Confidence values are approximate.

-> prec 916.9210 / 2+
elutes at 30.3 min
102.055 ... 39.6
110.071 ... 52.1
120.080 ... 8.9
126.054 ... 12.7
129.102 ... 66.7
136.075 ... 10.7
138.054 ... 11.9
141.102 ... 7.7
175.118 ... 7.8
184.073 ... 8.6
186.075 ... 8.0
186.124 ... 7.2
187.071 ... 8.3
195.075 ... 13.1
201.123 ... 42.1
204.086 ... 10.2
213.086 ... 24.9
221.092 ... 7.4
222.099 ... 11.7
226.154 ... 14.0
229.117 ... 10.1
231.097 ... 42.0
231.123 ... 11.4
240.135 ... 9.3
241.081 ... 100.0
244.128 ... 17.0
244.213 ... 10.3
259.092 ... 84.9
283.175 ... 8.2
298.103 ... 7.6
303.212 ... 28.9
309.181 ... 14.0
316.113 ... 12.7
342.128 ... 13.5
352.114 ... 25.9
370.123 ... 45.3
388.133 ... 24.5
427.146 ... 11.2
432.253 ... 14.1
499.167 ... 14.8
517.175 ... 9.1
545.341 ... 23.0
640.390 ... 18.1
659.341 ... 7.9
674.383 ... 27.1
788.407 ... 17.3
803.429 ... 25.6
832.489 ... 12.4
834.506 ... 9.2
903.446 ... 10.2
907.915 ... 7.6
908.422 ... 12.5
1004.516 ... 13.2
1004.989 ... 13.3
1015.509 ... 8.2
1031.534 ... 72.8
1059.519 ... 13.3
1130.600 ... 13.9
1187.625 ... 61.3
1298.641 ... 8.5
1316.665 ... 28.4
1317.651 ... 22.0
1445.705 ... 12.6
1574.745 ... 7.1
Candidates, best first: {"EEEEEGVDLEELERK": "very strong, 99%"}
Molecular formula: C75H121N19O34; Precursor mass error: -2.7 ppm; Explained intensity: 64%
Assignments: a1 (102.055); y1-18 (129.102); int. EG (187.071); int. DL-28 (201.123); int. DL (229.117); a2 (231.097); b2-18 (241.081); b2 (259.092); int. EEG-18 (298.103); y2 (303.212); int. EEG (316.113); b3-18 (370.123); b3 (388.133); y3 (432.253); b4-18 (499.167); b4 (517.175); y4 (545.341); y5 (674.383); y6 (803.429); precursor-18^2 (907.915); precursor-18^2 isotope (908.422); y8 (1031.534); y9 (1130.600); y10 (1187.625); y11-18 (1298.641); y11 (1316.665); y12 (1445.705); y13 (1574.745)

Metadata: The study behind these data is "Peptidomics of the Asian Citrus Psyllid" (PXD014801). The origin of the sample is Diaphorina citri. Proteolytic digestion was not part of the sample preparation. Tandem mass spectra were obtained on Orbitrap Fusion Lumos.